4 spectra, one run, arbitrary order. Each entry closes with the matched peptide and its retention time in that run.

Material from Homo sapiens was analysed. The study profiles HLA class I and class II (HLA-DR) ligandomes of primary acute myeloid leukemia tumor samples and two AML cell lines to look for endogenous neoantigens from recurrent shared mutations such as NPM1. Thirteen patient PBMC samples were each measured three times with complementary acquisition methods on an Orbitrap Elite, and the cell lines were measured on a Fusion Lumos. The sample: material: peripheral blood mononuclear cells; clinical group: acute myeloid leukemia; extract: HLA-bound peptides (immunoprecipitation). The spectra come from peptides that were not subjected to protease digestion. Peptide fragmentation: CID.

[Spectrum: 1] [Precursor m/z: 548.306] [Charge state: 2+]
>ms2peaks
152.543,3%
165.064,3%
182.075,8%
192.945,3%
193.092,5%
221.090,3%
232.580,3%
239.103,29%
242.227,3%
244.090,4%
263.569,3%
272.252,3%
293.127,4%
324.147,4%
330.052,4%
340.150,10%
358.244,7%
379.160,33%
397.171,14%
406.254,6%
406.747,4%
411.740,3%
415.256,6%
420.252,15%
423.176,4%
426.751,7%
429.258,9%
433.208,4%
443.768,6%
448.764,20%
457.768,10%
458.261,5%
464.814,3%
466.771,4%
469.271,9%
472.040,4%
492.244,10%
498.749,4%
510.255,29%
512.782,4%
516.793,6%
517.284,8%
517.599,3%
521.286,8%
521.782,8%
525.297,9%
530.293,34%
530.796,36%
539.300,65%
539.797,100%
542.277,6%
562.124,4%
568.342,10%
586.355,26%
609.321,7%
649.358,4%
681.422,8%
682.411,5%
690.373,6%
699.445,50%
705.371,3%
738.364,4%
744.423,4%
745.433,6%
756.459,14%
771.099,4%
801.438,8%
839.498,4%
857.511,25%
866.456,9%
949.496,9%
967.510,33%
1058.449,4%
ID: KTKEVIGTGY
Confidence in the match: almost certain, 99%
Matched peaks: y2-H2O 221.09, y2 239.10, y3 340.15, b3 358.24, y4-H2O 379.16, y4 397.17, b8-H2O++ 420.25, b8++ 429.26, b9-H2O++ 448.76, b9++ 457.77, int TKEV 458.26, b4-H2O 469.27, y5-H2O 492.24, y5 510.26, prec-H2O++ 539.30, prec-NH3++ 539.80, b5-H2O 568.34, b5 586.36, y6 609.32, b6-H2O 681.42, b6-NH3 682.41, b6 699.45, y7 738.36, b7 756.46, b8-H2O 839.50, b8 857.51, y8 866.46, y9-H2O 949.50, y9 967.51
Retention time: 45.6 min

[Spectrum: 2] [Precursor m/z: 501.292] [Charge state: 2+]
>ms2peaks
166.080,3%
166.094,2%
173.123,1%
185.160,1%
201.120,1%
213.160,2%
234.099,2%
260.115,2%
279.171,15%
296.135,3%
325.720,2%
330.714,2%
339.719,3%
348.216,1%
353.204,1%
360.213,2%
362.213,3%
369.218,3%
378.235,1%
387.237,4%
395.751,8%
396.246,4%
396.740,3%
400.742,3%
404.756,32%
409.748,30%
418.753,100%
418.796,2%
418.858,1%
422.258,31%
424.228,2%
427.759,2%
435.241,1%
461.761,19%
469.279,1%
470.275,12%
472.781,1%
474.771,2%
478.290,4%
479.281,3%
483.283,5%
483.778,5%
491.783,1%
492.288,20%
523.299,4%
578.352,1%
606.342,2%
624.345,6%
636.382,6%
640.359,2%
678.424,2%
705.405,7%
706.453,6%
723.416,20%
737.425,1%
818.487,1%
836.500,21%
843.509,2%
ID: GTHKVTVLF
Confidence in the match: almost certain, 99%
Matched peaks: int VL 213.16, y2 279.17, b3 296.14, b7-H2O++ 353.20, b7++ 362.21, y3 378.24, b8-H2O++ 409.75, b8++ 418.75, y7++ 422.26, b4 424.23, y8++ 472.78, y4 479.28, prec-H2O++ 492.29, b5 523.30, y5 578.35, b6-H2O 606.34, b6 624.35, b7-H2O 705.41, y6 706.45, b7 723.42, b8-H2O 818.49, b8 836.50, y7 843.51
Retention time: 78.4 min

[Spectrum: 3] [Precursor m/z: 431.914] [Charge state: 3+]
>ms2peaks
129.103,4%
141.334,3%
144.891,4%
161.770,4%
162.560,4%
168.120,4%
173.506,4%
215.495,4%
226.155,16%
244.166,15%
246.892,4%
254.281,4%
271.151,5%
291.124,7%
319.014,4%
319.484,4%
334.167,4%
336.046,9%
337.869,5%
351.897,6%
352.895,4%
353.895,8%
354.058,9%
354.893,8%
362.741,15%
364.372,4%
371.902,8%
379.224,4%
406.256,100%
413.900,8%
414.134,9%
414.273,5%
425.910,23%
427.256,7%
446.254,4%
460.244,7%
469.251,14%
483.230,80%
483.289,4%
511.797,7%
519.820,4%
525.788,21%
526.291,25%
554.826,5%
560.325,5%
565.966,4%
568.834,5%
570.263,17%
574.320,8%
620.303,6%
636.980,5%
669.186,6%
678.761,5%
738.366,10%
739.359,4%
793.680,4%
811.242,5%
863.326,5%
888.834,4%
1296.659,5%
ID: RNPDSPAKAIPK
Confidence in the match: almost certain, 99%
Matched peaks: y1-H2O 129.10, y2-H2O 226.16, y2 244.17, b2 271.15, b6++ 334.17, y7++ 362.74, y8++ 406.26, prec-H2O+++ 425.91, b9-H2O++ 460.24, b9++ 469.25, b4 483.23, b10++ 525.79, b10++ M+1 526.29, b5 570.26, b11++ 574.32, b7 738.37
Retention time: 29.1 min

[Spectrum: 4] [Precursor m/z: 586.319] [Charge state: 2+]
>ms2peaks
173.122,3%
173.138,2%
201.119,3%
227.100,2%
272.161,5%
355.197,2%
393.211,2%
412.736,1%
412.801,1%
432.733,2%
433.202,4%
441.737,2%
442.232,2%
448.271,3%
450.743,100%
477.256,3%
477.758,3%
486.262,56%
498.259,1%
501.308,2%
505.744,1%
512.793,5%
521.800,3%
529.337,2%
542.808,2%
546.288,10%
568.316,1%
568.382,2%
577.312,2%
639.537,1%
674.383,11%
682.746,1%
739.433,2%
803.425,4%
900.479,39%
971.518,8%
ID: SLAPEKLREE
Confidence in the match: almost certain, 99%
Matched peaks: b3 272.16, int PEK 355.20, y6-H2O++ 393.21, y3 433.20, y7-H2O++ 441.74, y7-NH3++ 442.23, b8++ 448.27, y7++ 450.74, y8-H2O++ 477.26, y8-H2O++ M+1 477.76, y8++ 486.26, b5 498.26, b9++ 512.79, y9++ 542.81, y4 546.29, prec-H2O++ 577.31, y5 674.38, b7 739.43, y6 803.43, y7 900.48, y8 971.52
Retention time: 49.4 min